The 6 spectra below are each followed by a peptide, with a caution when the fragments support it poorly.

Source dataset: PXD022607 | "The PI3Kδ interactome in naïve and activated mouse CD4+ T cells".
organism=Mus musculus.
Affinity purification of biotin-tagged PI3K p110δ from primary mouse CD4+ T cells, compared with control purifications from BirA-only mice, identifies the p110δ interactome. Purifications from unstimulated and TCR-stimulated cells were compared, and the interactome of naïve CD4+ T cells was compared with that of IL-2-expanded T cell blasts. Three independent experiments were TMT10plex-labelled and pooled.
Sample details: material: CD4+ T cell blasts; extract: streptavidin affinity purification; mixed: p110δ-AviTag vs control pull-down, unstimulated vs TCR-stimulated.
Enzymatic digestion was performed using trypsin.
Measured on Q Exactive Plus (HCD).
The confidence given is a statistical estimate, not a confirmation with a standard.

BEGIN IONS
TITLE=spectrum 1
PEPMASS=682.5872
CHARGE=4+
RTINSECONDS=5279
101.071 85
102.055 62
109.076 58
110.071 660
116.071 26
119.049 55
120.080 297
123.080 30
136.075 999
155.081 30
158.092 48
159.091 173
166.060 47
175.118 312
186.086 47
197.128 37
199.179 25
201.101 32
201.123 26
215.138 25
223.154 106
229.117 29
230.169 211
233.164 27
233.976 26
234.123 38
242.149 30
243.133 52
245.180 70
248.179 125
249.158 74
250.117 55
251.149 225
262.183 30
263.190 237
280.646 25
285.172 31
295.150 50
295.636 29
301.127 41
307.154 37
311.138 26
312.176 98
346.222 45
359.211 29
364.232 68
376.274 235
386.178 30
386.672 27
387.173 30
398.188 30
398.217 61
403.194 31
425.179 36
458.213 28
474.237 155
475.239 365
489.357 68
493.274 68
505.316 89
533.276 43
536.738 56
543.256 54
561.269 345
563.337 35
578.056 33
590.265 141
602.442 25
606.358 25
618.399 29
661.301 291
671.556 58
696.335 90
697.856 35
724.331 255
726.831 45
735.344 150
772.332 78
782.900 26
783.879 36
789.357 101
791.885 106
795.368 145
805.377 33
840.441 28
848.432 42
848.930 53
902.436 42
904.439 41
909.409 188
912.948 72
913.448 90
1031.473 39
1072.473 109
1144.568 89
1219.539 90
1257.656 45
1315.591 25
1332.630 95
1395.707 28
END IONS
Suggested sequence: (tmt)-EDSYANYFIHLLEIQADYHR as its M+1 isotope (confidence 99%)
Mods: a TMT 6/10/11-plex tag on the N-terminus | Formula: C122[13C]4H181N30[15N]O37 | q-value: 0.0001
Peak assignments: 136.075 -> Imm-Y, 110.071 -> Imm-H, 475.239 -> y3, 561.269 -> b3, 175.118 -> y1, 120.080 -> Imm-F, 661.301 -> y5, 724.331 -> b4, 251.149 -> IH internal, 230.169 -> whole tag, 909.409 -> b6, 474.237 -> b2, 735.344 -> b10 2+, 795.368 -> b5, 590.265 -> y4, 1072.473 -> b7, 223.154 -> IH-CO internal, 791.885 -> b11 2+, 789.357 -> y6, 312.176 -> y2, 1332.630 -> b9, 913.448 -> b13 2+ isotope, 696.335 -> a4, 1219.539 -> b8, 1144.568 -> y9, 101.071 -> Imm-Q, 772.332 -> y6-NH3, 912.948 -> b13 2+, 364.232 -> IHL internal, 493.274 -> HLLE internal, 102.055 -> Imm-E, 398.217 -> FIH internal, 543.256 -> b3-H2O, 848.930 -> b12 2+ isotope, 243.133 -> LE internal, 295.150 -> y2-NH3, 158.092 -> y1-NH3, 186.086 -> AN internal, 726.831 -> b10-NH3 2+, 1257.656 -> y10, 533.276 -> a3, 848.432 -> b12 2+, 902.436 -> y7, 904.439 -> b13-NH3 2+, 301.127 -> YH internal, 425.179 -> NYF internal, 697.856 -> y11 2+, 242.149 -> IQ internal, 386.178 -> y6-H2O 2+, 387.173 -> y6-NH3 2+ isotope, 295.636 -> y4 2+, 359.211 -> b1, 458.213 -> y3-NH3, 386.672 -> y6-NH3 2+, 311.138 -> YF internal, 1315.591 -> b9-NH3, 215.138 -> LE-CO internal

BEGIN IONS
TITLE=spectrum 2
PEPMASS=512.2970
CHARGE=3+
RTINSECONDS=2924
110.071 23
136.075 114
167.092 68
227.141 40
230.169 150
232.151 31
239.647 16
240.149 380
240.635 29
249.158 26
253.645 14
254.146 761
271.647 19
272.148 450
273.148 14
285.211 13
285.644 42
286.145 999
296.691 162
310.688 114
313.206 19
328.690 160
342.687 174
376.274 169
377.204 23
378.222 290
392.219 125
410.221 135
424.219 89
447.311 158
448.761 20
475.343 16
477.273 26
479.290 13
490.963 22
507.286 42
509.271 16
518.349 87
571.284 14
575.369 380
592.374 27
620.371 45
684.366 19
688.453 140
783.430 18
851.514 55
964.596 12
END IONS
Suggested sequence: (tmt)-M(ox)H(cam)LYLGAAK(tmt) (confidence 90%)
Mods: a TMT 6/10/11-plex tag on the N-terminus, oxidation on M1, carbamidomethylation on H2 and a TMT 6/10/11-plex tag on K9 | Formula: C64[13C]8H117N15[15N]2O17S | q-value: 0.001
Peak assignments: 286.145 -> b2 2+, 575.369 -> y4, 342.687 -> b3 2+, 376.274 -> y1, 447.311 -> y2, 230.169 -> whole tag, 688.453 -> y5, 136.075 -> Imm-Y, 424.219 -> b4 2+, 518.349 -> y3, 851.514 -> y6, 620.371 -> b3-CH4SO, 507.286 -> b2-CH4SO, 110.071 -> Imm-H, 377.204 -> b1, 490.963 -> precursor-CH4SO 3+, 684.366 -> b3, 783.430 -> b4-CH4SO, 509.271 -> b6 2+, 571.284 -> b2, 964.596 -> y7

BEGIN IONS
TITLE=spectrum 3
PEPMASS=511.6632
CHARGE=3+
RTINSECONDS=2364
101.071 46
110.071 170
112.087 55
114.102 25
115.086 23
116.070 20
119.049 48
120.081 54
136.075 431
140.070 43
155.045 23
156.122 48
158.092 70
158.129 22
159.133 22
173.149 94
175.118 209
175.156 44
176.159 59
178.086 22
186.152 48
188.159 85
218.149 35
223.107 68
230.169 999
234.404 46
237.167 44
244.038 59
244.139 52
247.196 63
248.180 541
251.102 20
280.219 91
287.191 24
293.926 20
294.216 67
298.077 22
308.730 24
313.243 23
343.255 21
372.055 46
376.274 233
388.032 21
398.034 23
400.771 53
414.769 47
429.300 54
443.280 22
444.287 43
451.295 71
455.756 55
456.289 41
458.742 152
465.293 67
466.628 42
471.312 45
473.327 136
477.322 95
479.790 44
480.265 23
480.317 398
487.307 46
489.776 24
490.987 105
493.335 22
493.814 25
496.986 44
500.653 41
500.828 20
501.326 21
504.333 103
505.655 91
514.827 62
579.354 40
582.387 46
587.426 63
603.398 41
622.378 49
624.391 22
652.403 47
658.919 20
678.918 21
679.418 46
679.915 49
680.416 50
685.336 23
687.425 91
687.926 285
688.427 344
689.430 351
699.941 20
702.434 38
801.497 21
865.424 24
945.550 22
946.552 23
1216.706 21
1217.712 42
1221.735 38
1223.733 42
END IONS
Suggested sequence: (tmt)-K(tmt)GPSTVQK(tmt) as its M+1 isotope (confidence 55%); none of these (confidence 45%)
Peak assignments: 230.169 -> whole tag, 688.427 -> y4-NH3 isotope, 376.274 -> y1, 504.333 -> y2, 505.655 -> precursor-NH3 3+, 687.425 -> y4-NH3, 294.216 -> b1 2+, 465.293 -> b5 2+, 587.426 -> b1, 514.827 -> b6 2+, 414.769 -> b4 2+, 487.307 -> y2-NH3, 101.071 -> Imm-Q, 603.398 -> y3, 456.289 -> b5-H2O 2+, 946.552 -> y7 isotope, 945.550 -> y7

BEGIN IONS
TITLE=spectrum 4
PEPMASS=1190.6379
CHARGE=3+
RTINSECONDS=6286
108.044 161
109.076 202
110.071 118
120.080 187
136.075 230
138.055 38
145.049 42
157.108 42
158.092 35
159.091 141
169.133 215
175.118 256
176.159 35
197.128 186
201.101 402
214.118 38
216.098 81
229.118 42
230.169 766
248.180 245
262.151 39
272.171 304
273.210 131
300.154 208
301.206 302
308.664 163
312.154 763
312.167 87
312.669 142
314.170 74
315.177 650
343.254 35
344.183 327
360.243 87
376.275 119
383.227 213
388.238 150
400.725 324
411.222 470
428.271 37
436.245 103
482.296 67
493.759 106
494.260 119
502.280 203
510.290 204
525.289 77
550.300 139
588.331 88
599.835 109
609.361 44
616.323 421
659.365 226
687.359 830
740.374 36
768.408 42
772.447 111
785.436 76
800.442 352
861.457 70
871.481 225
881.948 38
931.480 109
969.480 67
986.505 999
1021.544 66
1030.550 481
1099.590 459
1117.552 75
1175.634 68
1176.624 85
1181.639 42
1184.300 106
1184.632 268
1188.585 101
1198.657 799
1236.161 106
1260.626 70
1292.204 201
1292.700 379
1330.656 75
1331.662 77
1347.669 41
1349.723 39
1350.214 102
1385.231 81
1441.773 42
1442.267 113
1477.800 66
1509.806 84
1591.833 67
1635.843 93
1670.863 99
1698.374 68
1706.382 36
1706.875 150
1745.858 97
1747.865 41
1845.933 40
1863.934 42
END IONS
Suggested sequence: (tmt)-ASNNALADLVPVDVVVNTSLAAAWYSGVNRPR as its M+1 isotope (confidence 99%)
Mods: a TMT 6/10/11-plex tag on the N-terminus | Formula: C155[13C]4H255N44[15N]O48 | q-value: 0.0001
Peak assignments: 986.505 -> b8, 687.359 -> b5, 1198.657 -> b10, 230.169 -> whole tag, 312.154 -> PVD internal, 1030.550 -> y19 2+, 411.222 -> VPVD internal, 1099.590 -> b9, 616.323 -> b4, 1292.700 -> y24 2+ isotope, 800.442 -> b6, 272.171 -> y2, 301.206 -> b1, 1184.632 -> precursor-NH3 3+, 175.118 -> y1, 136.075 -> Imm-Y, 659.365 -> a5, 871.481 -> b7, 169.133 -> VP-CO internal, 300.154 -> LAD internal, 510.290 -> PVDVV internal, 502.280 -> b3, 1292.204 -> y24 2+, 197.128 -> VP internal, 388.238 -> b2, 159.091 -> Imm-W, 273.210 -> a1, 1442.267 -> y27 2+ isotope, 772.447 -> a6, 931.480 -> y17 2+, 1184.300 -> precursor-H2O 3+, 1350.214 -> y25 2+ isotope, 1188.585 -> y10-NH3, 1745.858 -> y16-NH3, 588.331 -> a4, 360.243 -> a2, 1509.806 -> b13, 216.098 -> NT internal, 1385.231 -> y26 2+, 525.289 -> y4-NH3, 1331.662 -> y12-NH3 isotope, 785.436 -> y7, 1330.656 -> y12-NH3, 1117.552 -> y9-NH3, 314.170 -> VDV internal, 969.480 -> b8-NH3, 1591.833 -> b14-NH3, 1021.544 -> y19-H2O 2+, 609.361 -> PVDVVV internal, 157.108 -> y1-H2O, 229.118 -> DL internal, 1441.773 -> y27 2+, 768.408 -> y7-NH3, 1181.639 -> b10-NH3, 1349.723 -> y25 2+, 881.948 -> y16 2+, 214.118 -> VN internal, 428.271 -> y3, 158.092 -> y1-NH3

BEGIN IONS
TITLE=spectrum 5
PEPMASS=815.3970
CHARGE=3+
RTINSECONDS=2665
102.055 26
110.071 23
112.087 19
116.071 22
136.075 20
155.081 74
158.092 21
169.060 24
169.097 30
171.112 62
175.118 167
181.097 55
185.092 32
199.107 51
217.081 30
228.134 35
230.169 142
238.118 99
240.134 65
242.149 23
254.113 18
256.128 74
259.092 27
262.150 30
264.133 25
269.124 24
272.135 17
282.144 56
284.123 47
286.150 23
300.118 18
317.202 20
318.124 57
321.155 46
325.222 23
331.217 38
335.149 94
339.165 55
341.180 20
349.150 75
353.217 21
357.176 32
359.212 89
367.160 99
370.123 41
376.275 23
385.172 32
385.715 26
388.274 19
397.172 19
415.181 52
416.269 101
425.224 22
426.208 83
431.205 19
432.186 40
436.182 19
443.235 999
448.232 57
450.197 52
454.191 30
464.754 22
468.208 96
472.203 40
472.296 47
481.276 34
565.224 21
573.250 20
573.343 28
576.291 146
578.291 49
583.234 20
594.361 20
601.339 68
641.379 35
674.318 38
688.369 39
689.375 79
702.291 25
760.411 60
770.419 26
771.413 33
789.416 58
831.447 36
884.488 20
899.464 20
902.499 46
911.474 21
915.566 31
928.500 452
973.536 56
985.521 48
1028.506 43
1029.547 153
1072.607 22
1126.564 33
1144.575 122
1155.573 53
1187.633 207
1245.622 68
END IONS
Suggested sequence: (tmt)-SVPQEEEIM(ox)PPSSLPSNNSR as its M+1 isotope (confidence 80%); none of these (confidence 20%)
Peak assignments: 175.118 -> y1, 230.169 -> whole tag, 416.269 -> b2, 1155.573 -> y11, 578.291 -> y11 2+, 1028.506 -> b7, 674.318 -> y6, 641.379 -> b4, 262.150 -> y2, 102.055 -> Imm-E, 770.419 -> b5, 158.092 -> y1-NH3, 899.464 -> b6, 317.202 -> b1, 388.274 -> a2, 112.087 -> Imm-R-NH3

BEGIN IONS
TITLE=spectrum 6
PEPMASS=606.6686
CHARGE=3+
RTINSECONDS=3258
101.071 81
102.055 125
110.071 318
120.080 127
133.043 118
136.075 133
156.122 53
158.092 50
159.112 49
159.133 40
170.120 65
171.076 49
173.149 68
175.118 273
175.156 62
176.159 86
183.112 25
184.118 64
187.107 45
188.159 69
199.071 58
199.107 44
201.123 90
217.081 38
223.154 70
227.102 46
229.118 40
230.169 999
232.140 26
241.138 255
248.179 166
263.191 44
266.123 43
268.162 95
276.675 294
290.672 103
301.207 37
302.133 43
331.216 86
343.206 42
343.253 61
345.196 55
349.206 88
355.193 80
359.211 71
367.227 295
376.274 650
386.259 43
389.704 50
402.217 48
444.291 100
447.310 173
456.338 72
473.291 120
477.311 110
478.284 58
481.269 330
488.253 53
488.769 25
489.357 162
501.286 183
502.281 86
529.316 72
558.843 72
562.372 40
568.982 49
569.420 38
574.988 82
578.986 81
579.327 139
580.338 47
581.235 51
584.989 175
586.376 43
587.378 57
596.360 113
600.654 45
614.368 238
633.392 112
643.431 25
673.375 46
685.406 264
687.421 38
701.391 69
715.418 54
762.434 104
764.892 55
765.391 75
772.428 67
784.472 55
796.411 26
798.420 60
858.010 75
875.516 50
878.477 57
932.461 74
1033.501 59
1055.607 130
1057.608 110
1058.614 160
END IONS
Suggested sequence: (tmt)-DGVLAVTC(cam)AQEGVIR as its M+1 isotope (confidence 90%)
Mods: a TMT 6/10/11-plex tag on the N-terminus and carbamidomethylation on C8 | Formula: C74[13C]4H134N21[15N]O25S | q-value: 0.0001
Peak assignments: 230.169 -> whole tag, 175.118 -> y1, 685.406 -> b5, 614.368 -> b4, 501.286 -> b3, 102.055 -> Imm-E, 473.291 -> a3, 133.043 -> Imm-C(cam), 596.360 -> b4-H2O, 444.291 -> y4, 101.071 -> Imm-Q, 932.461 -> y8, 701.391 -> y6, 772.428 -> y7, 1033.501 -> y9, 587.378 -> a4 isotope, 345.196 -> b1, 784.472 -> b6, 158.092 -> y1-NH3, 402.217 -> b2, 600.654 -> precursor-NH3 3+, 586.376 -> a4